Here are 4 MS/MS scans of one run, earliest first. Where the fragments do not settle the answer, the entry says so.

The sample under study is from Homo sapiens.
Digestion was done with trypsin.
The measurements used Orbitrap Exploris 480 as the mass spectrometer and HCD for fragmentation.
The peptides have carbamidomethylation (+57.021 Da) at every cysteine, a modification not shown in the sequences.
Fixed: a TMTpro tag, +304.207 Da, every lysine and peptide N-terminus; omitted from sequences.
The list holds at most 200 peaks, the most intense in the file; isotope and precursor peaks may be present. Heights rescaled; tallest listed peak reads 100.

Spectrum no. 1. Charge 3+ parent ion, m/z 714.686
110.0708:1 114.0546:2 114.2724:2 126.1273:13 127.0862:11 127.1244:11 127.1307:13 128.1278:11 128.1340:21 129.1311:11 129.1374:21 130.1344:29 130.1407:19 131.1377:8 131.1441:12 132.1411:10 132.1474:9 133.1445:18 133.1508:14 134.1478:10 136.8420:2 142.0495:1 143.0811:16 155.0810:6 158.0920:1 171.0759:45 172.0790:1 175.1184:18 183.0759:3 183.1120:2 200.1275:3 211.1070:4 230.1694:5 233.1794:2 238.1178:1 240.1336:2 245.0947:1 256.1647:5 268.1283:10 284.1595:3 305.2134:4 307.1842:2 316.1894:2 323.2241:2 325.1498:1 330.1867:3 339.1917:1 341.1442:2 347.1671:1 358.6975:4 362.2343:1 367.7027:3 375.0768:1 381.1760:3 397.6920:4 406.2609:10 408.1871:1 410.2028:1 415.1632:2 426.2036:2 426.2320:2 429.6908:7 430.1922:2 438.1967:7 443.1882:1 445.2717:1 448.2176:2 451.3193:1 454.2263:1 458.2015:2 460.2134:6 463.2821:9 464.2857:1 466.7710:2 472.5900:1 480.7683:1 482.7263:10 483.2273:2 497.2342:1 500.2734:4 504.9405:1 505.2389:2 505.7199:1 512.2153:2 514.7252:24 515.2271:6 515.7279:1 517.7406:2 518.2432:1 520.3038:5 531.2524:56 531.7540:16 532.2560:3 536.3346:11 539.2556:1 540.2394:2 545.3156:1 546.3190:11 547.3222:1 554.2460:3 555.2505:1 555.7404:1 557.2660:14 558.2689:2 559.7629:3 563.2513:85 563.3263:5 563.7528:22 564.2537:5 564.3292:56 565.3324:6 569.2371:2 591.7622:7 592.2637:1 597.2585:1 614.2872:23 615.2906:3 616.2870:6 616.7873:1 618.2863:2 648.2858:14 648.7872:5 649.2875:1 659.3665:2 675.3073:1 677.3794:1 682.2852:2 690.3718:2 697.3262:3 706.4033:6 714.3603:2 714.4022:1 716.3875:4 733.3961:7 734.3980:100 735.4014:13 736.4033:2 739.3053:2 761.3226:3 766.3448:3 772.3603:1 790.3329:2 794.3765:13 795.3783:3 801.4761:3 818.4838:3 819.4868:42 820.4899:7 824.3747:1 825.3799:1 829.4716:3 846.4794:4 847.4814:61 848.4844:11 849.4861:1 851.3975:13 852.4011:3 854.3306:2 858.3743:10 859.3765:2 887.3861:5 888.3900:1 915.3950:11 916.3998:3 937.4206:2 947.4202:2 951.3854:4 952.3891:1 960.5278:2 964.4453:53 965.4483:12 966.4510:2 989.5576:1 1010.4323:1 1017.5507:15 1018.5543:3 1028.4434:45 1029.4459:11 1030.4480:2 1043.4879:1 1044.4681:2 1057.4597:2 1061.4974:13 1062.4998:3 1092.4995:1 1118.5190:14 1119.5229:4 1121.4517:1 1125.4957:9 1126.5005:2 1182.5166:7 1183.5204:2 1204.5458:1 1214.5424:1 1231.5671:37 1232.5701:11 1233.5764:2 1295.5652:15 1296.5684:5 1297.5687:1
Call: TGTP[Oxidation]GLP[Oxidation]GPP[Oxidation]GPM[Oxidation]GPP[Oxidation]GDR
Conf.: 75%
Lower-ranked matches: something unlisted - 25%
Explained peaks: b_5 (734.3980), y_11^2 (563.2513), b_6 (847.4814), b_3 (564.3292), y_11-CH4SO^2 (531.2524), y_10-CH4SO (964.4453), internal-P[Oxidation]G (171.0759), y_10 (1028.4434), a_6 (819.4868), y_13-CH4SO (1231.5671), tag reporter (130.1344), y_10^2 (514.7252), y_6 (614.2872), y_11^2 iso1 (563.7528), tag reporter (129.1374), tag reporter (128.1340), tag reporter (130.1407), tag reporter (133.1445), y_1 (175.1184), y_11-CH4SO^2 iso1 (531.7540), internal-P[Oxidation]G-CO (143.0811), y_13 (1295.5652), b_8 (1017.5507), y_5 (557.2660), y_13^2 (648.2858), tag reporter (133.1508), y_12-CH4SO (1118.5190), y_9-CH4SO (851.3975), tag reporter (126.1273), b_5 iso1 (735.4014), tag reporter (127.1307), y_11-CH4SO (1061.4974), y_8-CH4SO (794.3765), y_10-CH4SO iso1 (965.4483), tag reporter (131.1441), tag reporter (127.1244), y_9 (915.3950), b_3-H2O (546.3190), y_13-CH4SO iso1 (1232.5701), b_6 iso1 (848.4844), tag reporter (128.1278), a_3 (536.3346), y_10 iso1 (1029.4459), internal-GP-CO (127.0862), tag reporter (129.1311), y_8 (858.3743), b_1 (406.2609), tag reporter (134.1478), tag reporter (132.1411), y_10-CH4SO^2 (482.7263), internal-P[Oxidation]GP (268.1283), b_2 (463.2821), tag reporter (132.1474), y_11 (1125.4957), tag reporter (131.1377), internal-P[Oxidation]GPP[Oxidation]G (438.1967), y_8^2 (429.6908), y_12 (1182.5166), a_6 iso1 (820.4899), y_12^2 (591.7622), a_5 (706.4033), internal-GP (155.0810), b_3 iso1 (565.3324), y_13-CH4SO^2 (616.2870), y_10^2 iso1 (515.2271), y_4 (460.2134), y_13^2 iso1 (648.7872), y_13 iso1 (1296.5684), y_11^2 iso2 (564.2537), tag ion (305.2134), b_5-H2O (716.3875), y_12-CH4SO iso1 (1119.5229), y_8-CH4SO^2 (397.6920), internal-PP[Oxidation] (211.1070), y_6 iso1 (615.2906), b_8 iso1 (1018.5543), y_7-CH4SO (697.3262), y_11-CH4SO iso1 (1062.4998), internal-P[Oxidation]GPP[Oxidation] (381.1760), y_8-CH4SO iso1 (795.3783), b_6-H2O (829.4716), y_9 iso1 (916.3998), y_11-CH4SO^2 iso2 (532.2560), y_9-CH4SO iso1 (852.4011), y_11-H2O^2 (554.2460), y_7 (761.3226), internal-P[Oxidation]GL (284.1595), y_12-CH4SO^2 (559.7629), y_8 iso1 (859.3765), y_9^2 (458.2015), y_13-CH4SO iso2 (1233.5764), y_11 iso1 (1126.5005), internal-PP[Oxidation]-CO (183.1120), y_5-NH3 (540.2394), y_9-CH4SO^2 (426.2036), internal-PP[Oxidation]GPM[Oxidation]G (569.2371), y_10 iso2 (1030.4480), internal-P[Oxidation]GPM[Oxidation] (415.1632), y_12 iso1 (1183.5204), y_10-CH4SO iso2 (966.4510), y_10-CH4SO^2 iso1 (483.2273), y_8^2 iso1 (430.1922), b_7 (960.5278), internal-PP[Oxidation]GPM[Oxidation] (512.2153), b_4-H2O (659.3665), y_5 iso1 (558.2689), b_5 iso2 (736.4033), y_10^2 iso2 (515.7279), y_1-NH3 (158.0920), y_4-NH3 (443.1882), internal-P[Oxidation]G iso1 (172.0790), y_10-H2O^2 (505.7199), internal-GPP[Oxidation]G (325.1498), b_4 (677.3794), y_12^2 iso1 (592.2637), y_6-NH3 (597.2585), y_10-H2O (1010.4323), internal-PM[Oxidation] (245.0947), y_3 (347.1671), y_13-CH4SO^2 iso1 (616.7873), b_3-H2O iso1 (547.3222), a_8 (989.5576), y_5-H2O (539.2556), internal-P[Oxidation]GLP[Oxidation]G (454.2263), y_13 iso2 (1297.5687), b_2 iso1 (464.2857), b_6 iso2 (849.4861), b_2-H2O (445.2717), y_13^2 iso2 (649.2875)

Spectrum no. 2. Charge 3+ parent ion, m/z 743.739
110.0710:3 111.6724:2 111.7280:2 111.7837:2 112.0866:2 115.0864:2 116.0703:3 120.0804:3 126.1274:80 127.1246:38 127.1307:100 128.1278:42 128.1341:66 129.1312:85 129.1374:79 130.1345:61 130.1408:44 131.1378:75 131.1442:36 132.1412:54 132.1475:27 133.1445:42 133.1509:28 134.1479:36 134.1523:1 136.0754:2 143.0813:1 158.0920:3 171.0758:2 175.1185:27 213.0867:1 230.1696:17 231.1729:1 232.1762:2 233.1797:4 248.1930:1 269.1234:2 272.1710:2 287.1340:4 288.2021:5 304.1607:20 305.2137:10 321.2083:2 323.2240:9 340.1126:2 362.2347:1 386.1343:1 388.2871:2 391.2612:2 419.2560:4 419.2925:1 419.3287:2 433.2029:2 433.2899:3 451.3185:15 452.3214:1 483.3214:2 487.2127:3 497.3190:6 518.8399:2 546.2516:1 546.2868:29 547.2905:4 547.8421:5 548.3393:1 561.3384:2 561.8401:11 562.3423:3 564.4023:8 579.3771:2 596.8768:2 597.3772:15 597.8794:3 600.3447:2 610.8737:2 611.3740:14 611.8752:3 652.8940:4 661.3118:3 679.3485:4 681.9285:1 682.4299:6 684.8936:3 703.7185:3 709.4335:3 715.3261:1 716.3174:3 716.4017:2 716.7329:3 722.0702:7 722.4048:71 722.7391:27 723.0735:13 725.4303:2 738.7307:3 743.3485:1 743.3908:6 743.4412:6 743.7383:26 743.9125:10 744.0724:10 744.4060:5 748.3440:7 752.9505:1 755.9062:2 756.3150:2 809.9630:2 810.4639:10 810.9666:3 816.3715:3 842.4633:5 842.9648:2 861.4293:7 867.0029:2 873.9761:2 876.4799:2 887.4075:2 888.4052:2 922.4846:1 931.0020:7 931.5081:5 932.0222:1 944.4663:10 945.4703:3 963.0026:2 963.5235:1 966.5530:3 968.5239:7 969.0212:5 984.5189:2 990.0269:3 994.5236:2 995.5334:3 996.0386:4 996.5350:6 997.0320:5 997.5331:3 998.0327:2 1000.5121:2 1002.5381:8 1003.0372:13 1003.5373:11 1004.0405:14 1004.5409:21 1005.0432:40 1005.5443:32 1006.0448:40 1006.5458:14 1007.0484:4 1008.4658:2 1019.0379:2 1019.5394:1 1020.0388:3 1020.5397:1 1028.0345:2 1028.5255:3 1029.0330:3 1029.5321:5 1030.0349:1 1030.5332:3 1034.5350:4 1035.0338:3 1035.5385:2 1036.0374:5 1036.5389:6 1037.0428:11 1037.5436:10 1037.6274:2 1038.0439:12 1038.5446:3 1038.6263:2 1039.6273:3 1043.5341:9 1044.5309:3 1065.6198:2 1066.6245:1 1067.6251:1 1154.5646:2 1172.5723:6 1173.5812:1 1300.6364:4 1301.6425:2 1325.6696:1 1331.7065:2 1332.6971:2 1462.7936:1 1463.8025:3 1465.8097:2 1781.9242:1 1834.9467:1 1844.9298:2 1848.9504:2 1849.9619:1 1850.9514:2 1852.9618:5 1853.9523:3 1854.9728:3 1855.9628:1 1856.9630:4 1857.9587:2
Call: NKQE[Methyl]VM[Oxidation]ISDLEER
Conf.: 55%
Lower-ranked matches: something unlisted - 45%
Explained peaks: tag reporter (127.1307), tag reporter (129.1312), tag reporter (126.1274), tag reporter (129.1374), tag reporter (131.1378), prec-CH4SO^3 (722.4048), tag reporter (128.1341), tag reporter (130.1345), tag reporter (132.1412), tag reporter (130.1408), tag reporter (128.1278), tag reporter (133.1445), tag reporter (127.1246), tag reporter (134.1479), tag reporter (131.1442), y_4 (546.2868), tag reporter (133.1509), y_1 (175.1185), prec-CH4SO^3 iso1 (722.7391), tag reporter (132.1475), prec^3 (743.7383), y_2 (304.1607), b_5^2 (611.3740), prec-CH4SO^3 iso2 (723.0735), b_4^2 (561.8401), tag ion (305.2137), prec^3 iso1 (744.0724), y_8-CH4SO (944.4663), y_9-CH4SO (1043.5341), y_7 (861.4293), y_6 (748.3440), prec^3 iso2 (744.4060), b_9^2 (842.4633), b_1 (419.2560), y_4 iso1 (547.2905), y_2-NH3 (287.1340), b_6^2 (684.8936), y_9-CH4SO iso1 (1044.5309), y_1-NH3 (158.0920), y_5 (661.3118), b_4^2 iso1 (562.3423), y_8-CH4SO iso1 (945.4703), b_5^2 iso1 (611.8752), b_12-H2O^2 iso2 (1020.0388), b_12-H2O^2 (1019.0379), Imm-R-NH3 (112.0866), y_3 (433.2029), y_8 (1008.4658), b_9^2 iso1 (842.9648), a_1 (391.2612), tag reporter (134.1523), b_12-H2O^2 iso3 (1020.5397), b_11^2 (963.5235), b_12-H2O^2 iso1 (1019.5394)

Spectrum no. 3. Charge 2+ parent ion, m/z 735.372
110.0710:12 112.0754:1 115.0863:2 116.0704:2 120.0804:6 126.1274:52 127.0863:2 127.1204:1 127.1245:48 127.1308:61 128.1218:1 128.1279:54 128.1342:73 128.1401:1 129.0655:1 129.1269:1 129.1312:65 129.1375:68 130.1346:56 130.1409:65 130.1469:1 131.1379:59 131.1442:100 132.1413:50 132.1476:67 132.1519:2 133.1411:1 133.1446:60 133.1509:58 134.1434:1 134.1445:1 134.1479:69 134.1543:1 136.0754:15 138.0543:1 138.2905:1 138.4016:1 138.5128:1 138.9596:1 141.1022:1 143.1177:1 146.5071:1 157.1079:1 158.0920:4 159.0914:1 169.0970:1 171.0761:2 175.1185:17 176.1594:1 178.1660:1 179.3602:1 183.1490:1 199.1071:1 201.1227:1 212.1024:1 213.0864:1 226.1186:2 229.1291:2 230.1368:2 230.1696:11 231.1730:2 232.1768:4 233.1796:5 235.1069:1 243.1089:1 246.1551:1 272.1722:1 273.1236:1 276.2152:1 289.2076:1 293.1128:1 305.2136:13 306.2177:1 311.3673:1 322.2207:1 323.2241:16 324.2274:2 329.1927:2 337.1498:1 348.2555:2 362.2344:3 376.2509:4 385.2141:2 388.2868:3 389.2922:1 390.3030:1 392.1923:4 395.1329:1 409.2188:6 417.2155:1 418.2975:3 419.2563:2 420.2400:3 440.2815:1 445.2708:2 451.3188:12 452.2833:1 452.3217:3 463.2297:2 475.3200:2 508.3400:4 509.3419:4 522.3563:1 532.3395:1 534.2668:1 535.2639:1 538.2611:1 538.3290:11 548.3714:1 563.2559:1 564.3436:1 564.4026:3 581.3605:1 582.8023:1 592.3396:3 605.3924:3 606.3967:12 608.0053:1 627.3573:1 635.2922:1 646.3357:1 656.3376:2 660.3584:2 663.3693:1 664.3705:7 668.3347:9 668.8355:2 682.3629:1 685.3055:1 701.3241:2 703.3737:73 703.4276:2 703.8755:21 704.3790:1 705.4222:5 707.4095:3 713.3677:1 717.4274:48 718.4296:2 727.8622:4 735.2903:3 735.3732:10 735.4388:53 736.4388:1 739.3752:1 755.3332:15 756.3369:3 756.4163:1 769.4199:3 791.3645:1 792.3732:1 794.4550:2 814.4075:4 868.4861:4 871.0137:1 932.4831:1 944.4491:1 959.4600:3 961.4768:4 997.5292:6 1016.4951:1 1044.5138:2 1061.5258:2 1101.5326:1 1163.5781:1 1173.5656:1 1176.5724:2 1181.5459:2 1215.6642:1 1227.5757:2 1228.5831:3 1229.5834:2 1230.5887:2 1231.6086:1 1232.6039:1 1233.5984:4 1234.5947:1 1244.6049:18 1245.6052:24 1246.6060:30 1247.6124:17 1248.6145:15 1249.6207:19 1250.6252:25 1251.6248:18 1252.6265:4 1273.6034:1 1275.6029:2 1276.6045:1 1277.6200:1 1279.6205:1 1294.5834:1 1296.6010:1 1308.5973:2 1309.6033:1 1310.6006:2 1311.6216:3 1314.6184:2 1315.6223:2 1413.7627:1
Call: GM[Oxidation]FLYEYAR
Conf.: 90%
Lower-ranked matches: nothing close
Modified residues: oxidation on M2
Formula: C62[13C]7H101N13[15N]2O18S
Explained intensity: 68%
Cleavages seen: 8 of 8
Termini: one end was not made by the enzyme
Residues whose order the peaks leave open: none
Explained peaks: tag reporter (131.1442), prec-CH4SO^2 (703.3737), tag reporter (128.1342), tag reporter (134.1479), tag reporter (129.1375), tag reporter (132.1476), tag reporter (129.1312), tag reporter (130.1409), tag reporter (127.1308), tag reporter (133.1446), tag reporter (131.1379), tag reporter (133.1509), tag reporter (130.1346), tag reporter (128.1279), tag reporter (126.1274), tag reporter (132.1413), tag reporter (127.1245), prec-CH4SO^2 iso1 (703.8755), y_1 (175.1185), Imm-Y (136.0754), tag ion (305.2136), prec^2 (735.3732), y_3 (409.2188), b_6-CH4SO (997.5292), Imm-F (120.0804), b_4-CH4SO (705.4222), y_7 (961.4768), y_1-NH3 (158.0920), b_5-CH4SO (868.4861), y_6 (814.4075), y_3-NH3 (392.1923), b_4 (769.4199), b_3-CH4SO (592.3396), b_1 (362.2344), b_3 (656.3376), y_2-NH3 (229.1291), y_8-CH4SO (1044.5138), b_6 (1061.5258), tag reporter (132.1519), y_5 (701.3241), b_2-CH4SO (445.2708), tag ion iso1 (306.2177), tag reporter (128.1218), b_5 (932.4831), tag reporter (127.1204), tag reporter (128.1401), y_4 (538.2611), y_7-NH3 (944.4491), tag reporter (129.1269), tag reporter (133.1411), y_2 (246.1551), tag reporter (134.1543), y_1-H2O (157.1079), tag reporter (134.1434), prec-CH4SO^2 iso2 (704.3790), tag reporter (130.1469), tag reporter (134.1445)

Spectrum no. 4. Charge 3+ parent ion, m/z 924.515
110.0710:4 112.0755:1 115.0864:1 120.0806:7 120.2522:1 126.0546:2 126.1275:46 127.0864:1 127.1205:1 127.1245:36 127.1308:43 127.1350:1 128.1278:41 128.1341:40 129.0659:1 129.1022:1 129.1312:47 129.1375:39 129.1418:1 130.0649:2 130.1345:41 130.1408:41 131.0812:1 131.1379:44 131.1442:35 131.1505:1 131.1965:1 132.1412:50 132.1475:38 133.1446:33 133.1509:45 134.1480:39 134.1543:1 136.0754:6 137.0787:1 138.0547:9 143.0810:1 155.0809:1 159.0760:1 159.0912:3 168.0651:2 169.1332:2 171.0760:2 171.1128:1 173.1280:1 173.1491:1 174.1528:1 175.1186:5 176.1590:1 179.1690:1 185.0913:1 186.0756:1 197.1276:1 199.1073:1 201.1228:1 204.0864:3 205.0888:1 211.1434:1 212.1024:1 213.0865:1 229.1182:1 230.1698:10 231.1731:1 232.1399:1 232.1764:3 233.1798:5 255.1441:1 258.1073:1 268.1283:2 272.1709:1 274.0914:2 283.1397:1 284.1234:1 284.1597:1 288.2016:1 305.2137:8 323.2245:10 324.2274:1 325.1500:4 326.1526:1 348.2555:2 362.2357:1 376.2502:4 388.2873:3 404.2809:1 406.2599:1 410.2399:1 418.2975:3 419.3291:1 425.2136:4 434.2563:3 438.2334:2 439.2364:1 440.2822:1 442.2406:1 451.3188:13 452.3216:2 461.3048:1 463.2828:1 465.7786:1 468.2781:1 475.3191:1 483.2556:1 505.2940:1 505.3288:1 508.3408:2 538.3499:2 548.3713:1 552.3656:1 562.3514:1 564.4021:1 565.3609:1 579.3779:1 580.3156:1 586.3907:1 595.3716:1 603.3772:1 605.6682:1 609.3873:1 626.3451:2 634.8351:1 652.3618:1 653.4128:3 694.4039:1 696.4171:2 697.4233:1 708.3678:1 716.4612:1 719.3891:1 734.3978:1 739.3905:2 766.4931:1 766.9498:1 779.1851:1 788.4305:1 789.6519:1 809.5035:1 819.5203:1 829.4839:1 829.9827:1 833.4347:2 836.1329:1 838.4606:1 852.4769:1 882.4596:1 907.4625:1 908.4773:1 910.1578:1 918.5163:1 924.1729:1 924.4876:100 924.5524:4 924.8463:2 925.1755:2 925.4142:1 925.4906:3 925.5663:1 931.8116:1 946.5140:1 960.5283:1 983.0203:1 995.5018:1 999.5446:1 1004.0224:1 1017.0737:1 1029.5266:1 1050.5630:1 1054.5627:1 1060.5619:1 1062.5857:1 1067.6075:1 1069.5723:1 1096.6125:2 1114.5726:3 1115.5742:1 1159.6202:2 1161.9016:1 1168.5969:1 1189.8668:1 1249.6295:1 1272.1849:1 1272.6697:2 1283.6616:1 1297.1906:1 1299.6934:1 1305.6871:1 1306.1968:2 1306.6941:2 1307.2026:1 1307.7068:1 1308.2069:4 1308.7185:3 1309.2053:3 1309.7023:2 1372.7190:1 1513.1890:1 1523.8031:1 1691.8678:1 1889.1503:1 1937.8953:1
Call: no reliable match